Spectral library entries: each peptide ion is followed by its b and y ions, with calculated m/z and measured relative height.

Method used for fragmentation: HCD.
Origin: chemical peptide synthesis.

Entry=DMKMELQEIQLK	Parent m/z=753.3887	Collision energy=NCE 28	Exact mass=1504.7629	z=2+
Peak m/z | norm. int. | label
:-: | :-: | :-:
147.113 | 14 | y1
247.075 | 4 | b2
260.197 | 19 | y2
375.170 | 14 | b3
388.255 | 22 | y3
501.340 | 20 | y4
503.223 | 4 | b8^2+
506.210 | 32 | b4
559.765 | 2 | b9^2+
623.794 | 2 | b10^2+
630.355 | 100 | y10^2+
635.253 | 21 | b5
680.336 | 2 | b11^2+
695.875 | 74 | y11^2+
748.337 | 17 | b6
758.441 | 30 | y6
871.525 | 41 | y7
876.395 | 7 | b7
1000.567 | 71 | y8
1005.438 | 14 | b8
1118.522 | 12 | b9
1131.608 | 94 | y9
1246.581 | 13 | b10
1259.703 | 11 | y10
1359.665 | 7 | b11

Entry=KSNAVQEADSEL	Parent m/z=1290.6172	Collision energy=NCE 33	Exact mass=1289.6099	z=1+
Peak m/z | norm. int. | label
:-: | :-: | :-:
216.134 | 5 | b2
330.177 | 7 | b3
401.214 | 32 | b4
500.283 | 100 | b5
534.241 | 5 | y5
628.341 | 52 | b6
663.283 | 4 | y6
757.384 | 56 | b7
791.342 | 15 | y7
828.421 | 44 | b8
890.410 | 4 | y8
943.448 | 82 | b9
1030.480 | 18 | b10
1159.523 | 36 | b11

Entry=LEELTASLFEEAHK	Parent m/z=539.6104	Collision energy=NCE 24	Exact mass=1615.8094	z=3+
Peak m/z | norm. int. | label
:-: | :-: | :-:
147.113 | 8 | y1
243.134 | 57 | b2
284.172 | 4 | y2
372.177 | 11 | b3
380.685 | 5 | y6^2+
437.227 | 3 | y7^2+
484.251 | 8 | y4
516.261 | 7 | y9^2+
566.785 | 28 | y10^2+
613.294 | 12 | y5
623.327 | 22 | y11^2+
687.849 | 100 | y12^2+
744.377 | 6 | b7
752.370 | 49 | y13^2+
760.362 | 22 | y6
873.446 | 7 | y7
960.479 | 12 | y8
1031.516 | 9 | y9
1132.563 | 8 | y10
1133.573 | 3 | b10

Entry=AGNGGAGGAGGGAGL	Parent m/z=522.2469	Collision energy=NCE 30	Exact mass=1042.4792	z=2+
Peak m/z | norm. int. | label
:-: | :-: | :-:
129.066 | 25 | b2
132.102 | 72 | y1
189.123 | 100 | y2
243.109 | 17 | b3
260.160 | 8 | y3
300.130 | 18 | b4
428.189 | 19 | b6
431.225 | 18 | y6
616.305 | 12 | y9
784.333 | 16 | b12
855.370 | 17 | b13
912.392 | 10 | b14

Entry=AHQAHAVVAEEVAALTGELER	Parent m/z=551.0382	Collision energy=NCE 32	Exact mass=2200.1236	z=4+
Peak m/z | norm. int. | label
:-: | :-: | :-:
175.119 | 12 | y1
209.103 | 5 | b2
308.651 | 9 | b6^2+
358.185 | 9 | b7^2+
407.720 | 10 | b8^2+
417.246 | 9 | y3
443.238 | 10 | b9^2+
507.759 | 35 | b10^2+
546.288 | 5 | y4
572.281 | 100 | b11^2+
603.310 | 55 | y5
621.815 | 42 | b12^2+
657.333 | 32 | b13^2+
692.852 | 10 | b14^2+
704.357 | 71 | y6
715.363 | 10 | b7
814.432 | 8 | b8
817.441 | 24 | y7
888.479 | 14 | y8
1014.512 | 5 | b10
1143.554 | 11 | b11

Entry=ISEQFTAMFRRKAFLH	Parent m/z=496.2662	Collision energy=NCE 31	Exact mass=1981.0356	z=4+
Peak m/z | norm. int. | label
:-: | :-: | :-:
156.077 | 77 | y1
201.123 | 19 | b2
269.161 | 3 | y2
330.166 | 1 | b3
386.235 | 1 | y6^2+
402.562 | 1 | y9^3+
416.229 | 1 | y3
426.241 | 2 | y10^3+
459.924 | 5 | y11^3+
464.285 | 1 | y7^2+
487.266 | 2 | y4
508.947 | 16 | y12^3+
537.820 | 1 | y8^2+
551.633 | 23 | y13^3+
594.647 | 22 | y14^3+
603.340 | 4 | y9^2+
606.298 | 3 | b10^2+
609.663 | 1 | b15^3+
615.361 | 2 | y5
623.658 | 100 | y15^3+
638.858 | 8 | y10^2+
684.348 | 1 | b11^2+
689.382 | 23 | y11^2+
748.396 | 1 | b12^2+
762.916 | 45 | y12^2+
826.946 | 42 | y13^2+
857.448 | 14 | b14^2+
891.467 | 2 | y14^2+

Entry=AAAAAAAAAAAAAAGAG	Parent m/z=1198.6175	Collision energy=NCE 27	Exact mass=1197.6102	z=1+
Peak m/z | norm. int. | label
:-: | :-: | :-:
285.156 | 4 | b4
356.193 | 7 | b5
427.230 | 21 | b6
498.267 | 43 | b7
569.304 | 61 | b8
640.341 | 89 | b9
711.378 | 100 | b10
782.416 | 100 | b11
853.453 | 78 | b12
924.490 | 39 | b13
995.527 | 11 | b14
1052.548 | 8 | b15
1123.585 | 3 | b16

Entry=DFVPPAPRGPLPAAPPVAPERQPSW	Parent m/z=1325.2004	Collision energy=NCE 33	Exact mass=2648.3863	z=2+
Peak m/z | norm. int. | label
:-: | :-: | :-:
205.097 | 2 | y1
263.103 | 17 | b2
292.129 | 6 | y2
362.171 | 8 | b3
389.182 | 12 | y3
459.224 | 2 | b4
517.241 | 4 | y4
673.342 | 36 | y5
880.468 | 10 | b8
899.437 | 9 | y7
937.489 | 5 | b9
970.474 | 4 | y8
1012.047 | 8 | y19^2+
1067.084 | 17 | b21^2+
1096.092 | 3 | y21^2+
1131.113 | 15 | b22^2+
1144.619 | 30 | y22^2+
1147.626 | 3 | b11
1194.153 | 3 | y23^2+
1263.648 | 14 | y11
1267.687 | 100 | y24^2+
1386.753 | 9 | b14

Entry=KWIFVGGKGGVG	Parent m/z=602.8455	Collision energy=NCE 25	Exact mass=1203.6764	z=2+
Peak m/z | norm. int. | label
:-: | :-: | :-:
175.108 | 3 | y2
289.151 | 3 | y4
315.182 | 30 | b2
417.246 | 7 | y5
428.266 | 55 | b3
474.267 | 16 | y6
487.285 | 4 | b9^2+
515.795 | 8 | b10^2+
531.289 | 84 | y7
538.798 | 6 | y11^2+
565.329 | 35 | b11^2+
575.334 | 27 | b4
630.357 | 51 | y8
674.402 | 49 | b5
731.424 | 4 | b6
777.425 | 100 | y9
788.445 | 7 | b7
890.509 | 99 | y10
916.540 | 8 | b8
973.562 | 4 | b9
1076.589 | 58 | y11

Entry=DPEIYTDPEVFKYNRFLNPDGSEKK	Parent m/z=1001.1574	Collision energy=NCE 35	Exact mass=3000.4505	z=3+
Peak m/z | norm. int. | label
:-: | :-: | :-:
147.113 | 11 | y1
213.087 | 34 | b2
275.208 | 8 | y2
342.130 | 100 | b3
455.214 | 16 | b4
548.304 | 27 | y5
618.277 | 5 | b5
663.331 | 6 | y6
719.325 | 4 | b6
760.384 | 20 | y7
874.427 | 5 | y8
921.979 | 5 | y15^2+
1084.560 | 35 | y18^2+
1192.598 | 7 | y20^2+
1274.129 | 7 | y21^2+

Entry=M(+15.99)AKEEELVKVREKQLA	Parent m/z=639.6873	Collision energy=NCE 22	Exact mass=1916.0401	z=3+
Peak m/z | norm. int. | label
:-: | :-: | :-:
203.139 | 55 | y2
219.080 | 41 | b2
331.198 | 47 | y3
347.175 | 15 | b3
367.655 | 11 | b6^2+
422.256 | 19 | y7^2+
459.293 | 43 | y4
473.731 | 12 | b8^2+
476.217 | 9 | b4
486.303 | 41 | y8^2+
535.838 | 18 | y9^2+
592.380 | 62 | y10^2+
605.260 | 13 | b5
656.901 | 43 | y11^2+
665.363 | 12 | b11^2+
721.422 | 17 | y12^2+
729.885 | 37 | b12^2+
734.303 | 22 | b6
744.436 | 13 | y6
785.944 | 77 | y13^2+
793.932 | 100 | b13^2+
843.505 | 19 | y7
847.387 | 26 | b7
849.991 | 46 | y14^2+
857.961 | 63 | b14^2+
971.600 | 20 | y8

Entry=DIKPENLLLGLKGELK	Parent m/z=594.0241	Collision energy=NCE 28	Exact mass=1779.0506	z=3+
Peak m/z | norm. int. | label
:-: | :-: | :-:
147.113 | 6 | y1
229.118 | 4 | b2
260.197 | 6 | y2
344.224 | 1 | y6^2+
349.179 | 1 | b6^2+
357.213 | 1 | b3
372.734 | 4 | y7^2+
405.721 | 5 | b7^2+
429.276 | 9 | y8^2+
446.261 | 6 | y4
462.263 | 4 | b8^2+
485.818 | 2 | y9^2+
518.805 | 1 | b9^2+
574.356 | 5 | y5
599.382 | 3 | y11^2+
663.903 | 2 | y12^2+
687.440 | 2 | y6
697.352 | 8 | b6
712.430 | 100 | y13^2+
744.461 | 21 | y7
760.938 | 8 | b14^2+
776.477 | 19 | y14^2+
810.436 | 15 | b7
817.480 | 5 | b15^2+
857.545 | 19 | y8
923.520 | 8 | b8
970.630 | 4 | y9
1036.604 | 2 | b9
1093.625 | 1 | b10
1197.757 | 1 | y11
1206.709 | 1 | b11

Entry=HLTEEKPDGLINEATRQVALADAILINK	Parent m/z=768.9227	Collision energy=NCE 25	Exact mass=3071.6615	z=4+
Peak m/z | norm. int. | label
:-: | :-: | :-:
147.113 | 15 | y1
244.166 | 3 | y4^2+
251.150 | 100 | b2
261.156 | 47 | y2
352.198 | 4 | b3
374.240 | 21 | y3
418.219 | 4 | b7^2+
429.258 | 3 | y8^2+
475.733 | 48 | b8^2+
481.241 | 11 | b4
485.800 | 4 | y9^2+
487.324 | 21 | y4
504.243 | 8 | b9^2+
560.785 | 19 | b10^2+
600.408 | 11 | y5
610.283 | 17 | b5
617.327 | 36 | b11^2+
644.997 | 4 | b17^3+
671.445 | 10 | y6
674.349 | 5 | b12^2+
678.020 | 32 | b18^3+
701.699 | 46 | b19^3+
738.378 | 22 | b6
738.870 | 13 | b13^2+
739.394 | 46 | b20^3+
763.073 | 57 | b21^3+
779.104 | 32 | y22^3+
786.472 | 27 | y7
798.975 | 16 | y15^2+
801.415 | 49 | b22^3+
821.802 | 9 | y23^3+
825.094 | 37 | b23^3+
857.509 | 22 | y8
862.789 | 16 | b24^3+
864.817 | 9 | y24^3+
900.484 | 16 | b25^3+
907.831 | 6 | y25^3+
920.518 | 28 | y17^2+
938.178 | 8 | b26^3+
941.513 | 85 | y26^3+
977.060 | 13 | y18^2+
979.208 | 21 | y27^3+
1016.527 | 8 | b18^2+
1041.630 | 10 | y10
1052.045 | 9 | b19^2+
1062.113 | 13 | y20^2+
1119.626 | 5 | y21^2+
1168.153 | 11 | y22^2+
1237.138 | 6 | b23^2+
1293.680 | 5 | b24^2+

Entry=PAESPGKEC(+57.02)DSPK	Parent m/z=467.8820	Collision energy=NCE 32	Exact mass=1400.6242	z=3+
Peak m/z | norm. int. | label
:-: | :-: | :-:
147.113 | 27 | y1
169.097 | 47 | b2
244.166 | 30 | y2
331.198 | 32 | y3
385.172 | 22 | b4
509.237 | 100 | y9^2+
552.753 | 76 | y10^2+
606.255 | 28 | y5
652.793 | 58 | y12^2+
735.298 | 32 | y6
1017.467 | 33 | y9